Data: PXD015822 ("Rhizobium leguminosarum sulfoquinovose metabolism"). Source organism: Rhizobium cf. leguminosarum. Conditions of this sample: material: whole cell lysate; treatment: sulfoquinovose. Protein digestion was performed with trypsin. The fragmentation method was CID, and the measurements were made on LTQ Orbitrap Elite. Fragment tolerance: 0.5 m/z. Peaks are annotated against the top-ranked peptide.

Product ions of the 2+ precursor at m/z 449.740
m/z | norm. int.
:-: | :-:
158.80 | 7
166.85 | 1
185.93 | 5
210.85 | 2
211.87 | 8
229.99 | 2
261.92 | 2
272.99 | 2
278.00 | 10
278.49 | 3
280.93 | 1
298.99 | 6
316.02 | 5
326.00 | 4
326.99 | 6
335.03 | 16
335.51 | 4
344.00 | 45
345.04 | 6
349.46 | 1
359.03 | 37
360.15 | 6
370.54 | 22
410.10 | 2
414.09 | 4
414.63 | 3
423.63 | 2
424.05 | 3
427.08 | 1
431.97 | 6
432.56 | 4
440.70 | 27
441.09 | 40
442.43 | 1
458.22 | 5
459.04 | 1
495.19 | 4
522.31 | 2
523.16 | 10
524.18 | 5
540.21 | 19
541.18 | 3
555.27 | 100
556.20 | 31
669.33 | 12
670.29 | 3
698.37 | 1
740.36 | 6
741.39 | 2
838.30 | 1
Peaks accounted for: 359.03: y(3); 458.22: y(4); 555.27: y(5); 278.00: y(5)++; 669.33: y(6); 335.03: y(6)++; 740.36: y(7); 370.54: y(7)++; 344.00: b(4); 540.21: b(6); 326.00: b(4)-H2O; 326.99: b(4)-NH3; 424.05: b(5)-NH3; 523.16: b(6)-NH3; 440.70: prec-H2O++; 360.15: y(3) isotope; 459.04: y(4) isotope; 524.18: b(6)-NH3 isotope; 541.18: b(6) isotope; 556.20: y(5) isotope; 670.29: y(6) isotope; 741.39: y(7) isotope
Call: ASANPVPSR (99%)
PTMs: none
Calculated monoisotopic mass: 897.4668 Da
Bonds covered: 5 of 8
Neutral mass: 897.465 Da